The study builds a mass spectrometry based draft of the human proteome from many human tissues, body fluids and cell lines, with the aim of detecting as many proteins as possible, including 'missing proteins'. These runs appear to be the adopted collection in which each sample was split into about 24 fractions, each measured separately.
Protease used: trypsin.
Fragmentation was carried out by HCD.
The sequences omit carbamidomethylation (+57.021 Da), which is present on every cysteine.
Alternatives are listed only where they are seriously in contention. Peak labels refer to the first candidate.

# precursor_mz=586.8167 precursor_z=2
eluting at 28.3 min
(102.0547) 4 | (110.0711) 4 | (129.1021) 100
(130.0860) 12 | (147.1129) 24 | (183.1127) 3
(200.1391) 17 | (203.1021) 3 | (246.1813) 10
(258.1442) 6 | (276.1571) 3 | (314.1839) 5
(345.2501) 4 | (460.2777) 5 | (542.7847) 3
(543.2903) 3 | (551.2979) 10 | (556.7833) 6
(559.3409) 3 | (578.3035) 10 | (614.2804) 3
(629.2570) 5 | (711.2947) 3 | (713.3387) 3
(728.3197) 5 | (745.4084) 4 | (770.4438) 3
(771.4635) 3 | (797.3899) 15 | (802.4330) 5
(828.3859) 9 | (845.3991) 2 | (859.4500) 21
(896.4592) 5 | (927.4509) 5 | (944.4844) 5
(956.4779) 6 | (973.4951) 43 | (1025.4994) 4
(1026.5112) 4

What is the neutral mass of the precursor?
The value is 1171.619 Da, the product of (m/z − 1.00728) and 2.

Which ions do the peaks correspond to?
imm(E)	102.0547
y1-H2O+	129.1021
y1-NH3+	130.0860
y1+	147.1129
b2-NH3+	183.1127
b2+	200.1391
y2+	246.1813
b3+	314.1839
y3+	345.2501
y4+	460.2777
y11-NH3++	542.7847
y11-NH3++ 13C	543.2903
y11++	551.2979
y5+	559.3409
p-NH3++	578.3035
y7+	745.4084
y8+	802.4330
b9+	828.3859
y9+	859.4500
b10+	927.4509
y10-NH3+	956.4779
y10+	973.4951
b11+	1026.5112

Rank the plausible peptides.
1. AKNGGGEVDVVK (high)

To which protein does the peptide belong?
N-myc-interactor (NMI, Q13287), residues 283 to 294.

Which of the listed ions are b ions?
b2, b3, b9, b10 and b11.